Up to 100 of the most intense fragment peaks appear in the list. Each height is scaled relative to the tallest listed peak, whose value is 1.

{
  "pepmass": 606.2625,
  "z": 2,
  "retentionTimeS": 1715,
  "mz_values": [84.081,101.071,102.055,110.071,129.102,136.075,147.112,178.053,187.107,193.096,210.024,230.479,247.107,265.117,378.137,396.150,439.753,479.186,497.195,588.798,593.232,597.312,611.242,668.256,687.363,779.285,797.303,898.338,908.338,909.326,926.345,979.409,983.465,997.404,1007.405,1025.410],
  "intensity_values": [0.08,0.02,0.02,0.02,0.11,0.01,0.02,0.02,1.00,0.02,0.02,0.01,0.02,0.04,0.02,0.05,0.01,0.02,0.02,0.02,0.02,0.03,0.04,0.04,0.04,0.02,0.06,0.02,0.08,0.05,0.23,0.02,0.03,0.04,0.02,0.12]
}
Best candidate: EEHTNGEEVPA (secure)
Modifications: none
Chemical formula: C49H74N14O22
Calculated mass: 1210.5102 Da
Explained intensity: 76%
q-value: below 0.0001
Taxon: Amycolatopsis mediterranei
Measured neutral mass: 1210.510 Da
Order not shown by the fragments: E1-H3, P10-A11
Labelled peaks:
* 187.11 = y2
* 396.15 = b3
* 497.20 = b4
* 611.24 = b5
* 668.26 = b6
* 797.30 = b7
* 926.35 = b8
* 1025.41 = b9
* 378.14 = b3-18
* 479.19 = b4-18
* 593.23 = b5-18
* 779.29 = b7-18
* 908.34 = b8-18
* 909.33 = b8-17
* 1007.41 = b9-18
* 102.06 = a1
* 110.07 = H immonium

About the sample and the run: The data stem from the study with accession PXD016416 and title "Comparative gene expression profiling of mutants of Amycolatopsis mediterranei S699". The specimen is from Amycolatopsis mediterranei S699. Experimental condition: material: cells. Proteolysis: trypsin. Analysis was carried out on Q Exactive.